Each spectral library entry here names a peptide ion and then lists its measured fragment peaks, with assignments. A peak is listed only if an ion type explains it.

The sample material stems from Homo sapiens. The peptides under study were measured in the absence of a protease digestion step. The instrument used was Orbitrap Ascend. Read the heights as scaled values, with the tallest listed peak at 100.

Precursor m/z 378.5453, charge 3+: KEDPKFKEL
120.081 30 F immonium
132.102 11 y(1)
240.134 20 b(2)-H2O
243.134 18 y(2)-H2O
355.162 18 b(3)-H2O
356.146 43 b(3)-NH3
373.172 95 b(3)
373.221 10 internal-PKF
389.239 12 y(3)
405.215 14 internal-FKE
536.308 21 y(4)
647.370 13 y(5)-NH3
664.404 39 y(5)
761.456 100 y(6)
Probability: 99%

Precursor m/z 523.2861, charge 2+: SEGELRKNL
189.087 9 a(2)
217.082 6 b(2)
457.738 3 b(8)++
643.426 5 y(5)
800.426 2 b(7)
812.467 2 y(7)-NH3
829.489 32 y(7)
1045.564 100 precursor
Probability: 99%